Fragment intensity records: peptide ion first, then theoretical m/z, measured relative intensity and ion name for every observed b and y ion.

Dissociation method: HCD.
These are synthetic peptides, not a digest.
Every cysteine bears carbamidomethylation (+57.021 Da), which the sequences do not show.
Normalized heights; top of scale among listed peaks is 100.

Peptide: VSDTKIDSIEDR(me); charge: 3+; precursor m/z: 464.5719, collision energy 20
1) 187.108: 10 b2
2) 189.135: 1 y1
3) 304.162: 2 y2
4) 380.198: 1 b7++
5) 433.204: 7 y3
6) 495.267: 2 y8++
7) 545.791: 11 y9++
8) 546.288: 4 y4
9) 603.304: 51 y10++
10) 633.320: 2 y5
11) 646.820: 100 y11++
12) 748.347: 3 y6
13) 846.420: 3 b8
14) 861.431: 2 y7

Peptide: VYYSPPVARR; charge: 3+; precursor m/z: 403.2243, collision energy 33
1) 175.119: 27 y1
2) 263.139: 7 b2
3) 299.693: 33 y5++
4) 348.219: 100 y6++
5) 391.735: 54 y7++
6) 402.257: 3 y3
7) 473.267: 61 y8++
8) 501.326: 5 y4
9) 554.799: 35 y9++
10) 598.378: 34 y5
11) 695.431: 15 y6
12) 782.463: 7 y7

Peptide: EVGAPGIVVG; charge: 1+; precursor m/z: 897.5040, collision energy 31
1) 229.118: 4 b2
2) 274.176: 5 y3
3) 286.140: 14 b3
4) 357.177: 15 b4
5) 454.230: 2 b5
6) 511.251: 12 b6
7) 541.334: 100 y6
8) 612.372: 5 y7
9) 624.335: 31 b7
10) 723.404: 22 b8
11) 822.472: 6 b9

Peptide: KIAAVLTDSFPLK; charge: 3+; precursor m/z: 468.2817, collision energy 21
1) 147.113: 4 y1
2) 298.710: 6 b6++
3) 349.234: 11 b7++
4) 353.692: 3 y6++
5) 357.250: 19 y3
6) 384.261: 10 b4
7) 404.216: 27 y7++
8) 450.263: 1 b9++
9) 460.758: 10 y8++
10) 483.329: 100 b5
11) 504.318: 10 y4
12) 572.324: 4 b11++
13) 591.350: 27 y5
14) 596.413: 47 b6
15) 628.866: 3 b12++
16) 697.461: 3 b7
17) 706.377: 49 y6
18) 807.425: 57 y7
19) 812.488: 1 b8
20) 920.509: 4 y8

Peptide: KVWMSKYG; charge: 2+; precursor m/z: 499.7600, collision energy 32
1) 228.171: 28 b2
2) 239.103: 72 y2
3) 367.198: 40 y3
4) 414.250: 16 b3
5) 454.230: 76 y4
6) 462.244: 16 b7++
7) 545.290: 16 b4
8) 585.270: 40 y5
9) 632.323: 24 b5
10) 760.417: 44 b6
11) 771.349: 100 y6
12) 870.418: 24 y7

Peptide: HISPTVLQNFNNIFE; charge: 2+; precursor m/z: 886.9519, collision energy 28
1) 148.060: 14 y1
2) 251.150: 34 b2
3) 295.129: 88 y2
4) 338.182: 20 b3
5) 374.721: 3 b7++
6) 408.213: 5 y3
7) 495.772: 7 b9++
8) 522.256: 4 y4
9) 536.283: 8 b5
10) 569.306: 11 b10++
11) 626.328: 7 b11++
12) 635.351: 46 b6
13) 683.349: 78 b12++
14) 739.891: 100 b13++
15) 748.435: 35 b7
16) 813.425: 5 b14++
17) 876.494: 31 b8
18) 897.410: 3 y7
19) 990.537: 19 b9
20) 1137.605: 18 b10
21) 1251.648: 12 b11
22) 1365.691: 30 b12
23) 1478.775: 40 b13

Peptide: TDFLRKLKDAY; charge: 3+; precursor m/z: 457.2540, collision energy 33
1) 182.081: 40 y1
2) 217.082: 21 b2
3) 253.118: 10 y2
4) 364.150: 1 b3
5) 368.145: 1 y3
6) 447.264: 5 y7++
7) 496.240: 8 y4
8) 501.808: 3 b8++
9) 503.806: 19 y8++
10) 559.322: 2 b9++
11) 577.340: 100 y9++
12) 594.840: 6 b10++
13) 609.324: 3 y5
14) 634.854: 79 y10++
15) 737.419: 3 y6
16) 761.430: 2 b6
17) 893.520: 3 y7
18) 1006.604: 2 y8

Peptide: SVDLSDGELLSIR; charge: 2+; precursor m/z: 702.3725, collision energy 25
1) 175.119: 7 y1
2) 187.108: 31 b2
3) 288.203: 5 y2
4) 302.135: 75 b3
5) 375.235: 26 y3
6) 415.219: 14 b4
7) 488.319: 15 y4
8) 495.267: 2 y9++
9) 502.251: 7 b5
10) 551.809: 4 y10++
11) 601.403: 17 y5
12) 609.322: 5 y11++
13) 617.278: 3 b6
14) 674.299: 2 b7
15) 730.446: 6 y6
16) 787.467: 31 y7
17) 803.342: 3 b8
18) 902.494: 43 y8
19) 916.426: 3 b9
20) 989.526: 100 y9
21) 1029.510: 2 b10
22) 1102.610: 21 y10
23) 1217.637: 59 y11

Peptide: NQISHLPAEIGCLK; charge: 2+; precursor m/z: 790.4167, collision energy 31
1) 147.113: 9 y1
2) 243.109: 54 b2
3) 260.197: 7 y2
4) 356.193: 14 b3
5) 420.228: 7 y3
6) 443.225: 4 b4
7) 477.249: 18 y4
8) 495.754: 4 b9++
9) 552.296: 9 b10++
10) 569.308: 5 y10++
11) 580.284: 16 b5
12) 590.333: 11 y5
13) 612.824: 5 y11++
14) 669.366: 4 y12++
15) 693.368: 25 b6
16) 719.376: 5 y6
17) 790.413: 71 y7
18) 887.466: 100 y8
19) 990.500: 7 b9
20) 1000.550: 24 y9
21) 1137.609: 13 y10
22) 1224.641: 29 y11
23) 1320.636: 4 b12
24) 1337.725: 9 y12

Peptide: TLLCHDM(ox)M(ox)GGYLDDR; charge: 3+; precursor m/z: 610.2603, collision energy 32
1) 175.119: 41 y1
2) 215.139: 80 b2
3) 259.632: 2 y4++
4) 290.146: 100 y2
5) 328.223: 2 b3
6) 405.173: 39 y3
7) 471.703: 2 y8++
8) 488.254: 2 b4
9) 518.257: 38 y4
10) 671.264: 38 y11++
11) 681.320: 22 y5
12) 738.342: 26 y6
13) 751.279: 29 y12++
14) 795.363: 41 y7
15) 807.821: 64 y13++
16) 864.363: 4 y14++
17) 887.375: 4 b7
18) 942.399: 8 y8
19) 1089.434: 6 y9
20) 1091.432: 2 b9
21) 1204.461: 10 y10
22) 1311.517: 2 b11
23) 1341.520: 2 y11

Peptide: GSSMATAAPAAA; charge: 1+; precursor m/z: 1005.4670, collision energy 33
1) 161.092: 4 y2
2) 232.129: 7 y3
3) 329.182: 100 y4
4) 363.133: 44 b4
5) 400.219: 37 y5
6) 434.170: 32 b5
7) 535.218: 28 b6
8) 606.255: 51 b7
9) 677.292: 35 b8
10) 774.345: 7 b9
11) 845.382: 6 b10

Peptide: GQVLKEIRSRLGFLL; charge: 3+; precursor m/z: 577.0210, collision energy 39
1) 132.102: 30 y1
2) 186.087: 71 b2
3) 245.186: 12 y2
4) 285.156: 14 b3
5) 481.301: 8 y8++
6) 506.301: 3 b9++
7) 537.843: 46 y9++
8) 602.364: 15 y10++
9) 666.411: 74 y11++
10) 722.954: 97 y12++
11) 772.488: 100 y13++
12) 805.493: 5 y7

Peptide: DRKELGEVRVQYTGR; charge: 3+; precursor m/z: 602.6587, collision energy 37
1) 175.119: 29 y1
2) 232.140: 5 y2
3) 272.135: 10 b2
4) 333.188: 6 y3
5) 400.230: 3 b3
6) 414.714: 3 b7++
7) 440.243: 2 y7++
8) 464.248: 2 b8++
9) 489.778: 100 y8++
10) 496.251: 13 y4
11) 529.273: 7 b4
12) 542.299: 10 b9++
13) 554.299: 2 y9++
14) 582.810: 14 y10++
15) 591.833: 3 b10++
16) 624.310: 17 y5
17) 639.352: 34 y11++
18) 642.357: 4 b5
19) 655.862: 10 b11++
20) 699.378: 5 b6
21) 703.873: 26 y12++
22) 723.378: 28 y6
23) 737.394: 4 b12++
24) 767.920: 29 y13++
25) 816.429: 7 b14++
26) 828.421: 23 b7
27) 927.489: 1 b8